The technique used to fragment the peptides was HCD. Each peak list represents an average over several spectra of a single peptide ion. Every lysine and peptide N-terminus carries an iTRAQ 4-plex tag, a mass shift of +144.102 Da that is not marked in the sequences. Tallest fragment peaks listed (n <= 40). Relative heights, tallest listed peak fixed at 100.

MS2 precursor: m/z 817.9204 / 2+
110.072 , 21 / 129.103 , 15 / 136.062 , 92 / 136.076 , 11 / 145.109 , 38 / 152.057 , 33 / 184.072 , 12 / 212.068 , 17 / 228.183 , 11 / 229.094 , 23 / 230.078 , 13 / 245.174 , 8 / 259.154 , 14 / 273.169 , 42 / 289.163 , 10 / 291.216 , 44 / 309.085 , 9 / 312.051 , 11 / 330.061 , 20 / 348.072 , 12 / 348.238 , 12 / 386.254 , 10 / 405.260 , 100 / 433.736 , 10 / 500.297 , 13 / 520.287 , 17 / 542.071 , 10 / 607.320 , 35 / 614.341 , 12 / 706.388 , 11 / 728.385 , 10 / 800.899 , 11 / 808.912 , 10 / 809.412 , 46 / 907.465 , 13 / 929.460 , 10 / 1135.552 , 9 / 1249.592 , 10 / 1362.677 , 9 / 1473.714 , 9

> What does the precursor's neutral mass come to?
It is 1633.826 Da, since (m/z − 1.00728) × 2 gives that value.

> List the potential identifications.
{"QLNNNSNVSDGGK": 0.99}

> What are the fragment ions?
145.109 is cleaved tag, 229.094 is int(NN), 230.078 is int(DGG), 245.174 is a1, 273.169 is b1, 291.216 is y1, 348.238 is y2, 386.254 is b2, 405.260 is y3, 500.297 is b3, 520.287 is y4, 607.320 is y5, 614.341 is b4, 706.388 is y6, 728.385 is b5, 808.912 is prec-H2O(2+), 809.412 is prec-NH3(2+), 907.465 is y8, 929.460 is b7, 1135.552 is y10, 1249.592 is y11, 1362.677 is y12

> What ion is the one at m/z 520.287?
For m/z 520.287, the assignment is y4: the last 4 residues (DGGK), charge 1+.

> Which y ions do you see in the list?
y1, y2, y3, y4, y5, y6, y8, y10, y11 and y12.